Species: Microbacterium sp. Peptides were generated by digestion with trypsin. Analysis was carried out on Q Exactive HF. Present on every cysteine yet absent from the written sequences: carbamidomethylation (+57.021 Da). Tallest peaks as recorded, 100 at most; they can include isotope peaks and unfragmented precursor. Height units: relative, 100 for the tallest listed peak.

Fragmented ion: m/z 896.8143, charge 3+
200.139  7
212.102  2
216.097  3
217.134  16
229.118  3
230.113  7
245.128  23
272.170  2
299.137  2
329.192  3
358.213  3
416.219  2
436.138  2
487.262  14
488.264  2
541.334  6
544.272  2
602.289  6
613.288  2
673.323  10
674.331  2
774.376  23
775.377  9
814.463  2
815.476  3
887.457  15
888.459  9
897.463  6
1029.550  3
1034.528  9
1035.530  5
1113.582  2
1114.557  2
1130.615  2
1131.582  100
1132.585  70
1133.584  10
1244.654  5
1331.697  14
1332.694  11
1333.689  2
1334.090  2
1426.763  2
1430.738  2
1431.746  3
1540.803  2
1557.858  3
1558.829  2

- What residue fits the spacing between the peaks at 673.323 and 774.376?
  gap=101.053; residue=threonine (T); residue mass=101.048

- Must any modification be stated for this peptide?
  No.

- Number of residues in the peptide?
  26 amino acid residues.

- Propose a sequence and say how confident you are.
  AKVELSSVSQTQVSLPFITADASGPR
Confidence in the match: 0.99

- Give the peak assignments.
  200.139 [b2], 212.102 [internal-QT-H2O], 216.097 [internal-SQ], 217.134 [internal-PF-CO], 229.118 [internal-VE], 230.113 [internal-QT], 245.128 [internal-PF], 272.170 [y2], 329.192 [y3], 358.213 [internal-LPF], 416.219 [y4], 487.262 [y5], 488.264 [y5 M+1], 541.334 [b5], 602.289 [y6], 673.323 [y7], 674.331 [y7 M+1], 774.376 [y8], 775.377 [y8 M+1], 814.463 [b8], 887.457 [y9], 888.459 [y9 M+1], 1029.550 [b10], 1034.528 [y10], 1035.530 [y10 M+1], 1113.582 [b11-NH3], 1114.557 [y11-NH3], 1130.615 [b11], 1131.582 [y11], 1132.585 [y11 M+1], 1133.584 [y11 M+2], 1244.654 [y12], 1331.697 [y13], 1332.694 [y13 M+1], 1333.689 [y13 M+2], 1426.763 [b14-H2O], 1430.738 [y14], 1431.746 [y14 M+1], 1540.803 [b15-NH3], 1557.858 [b15], 1558.829 [y15]

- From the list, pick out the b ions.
  b2, b5, b8, b10, b11 and b15.

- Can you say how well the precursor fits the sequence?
  The calculated m/z comes out at 896.8116, for an error of +3.0 ppm.

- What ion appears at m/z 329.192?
  m/z: 329.192 | Ion: y3 | Description: the last 3 residues (GPR), charge 1+

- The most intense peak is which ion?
  Peak at m/z 1131.582, assigned y11: the last 11 residues (PFITADASGPR), charge 1+.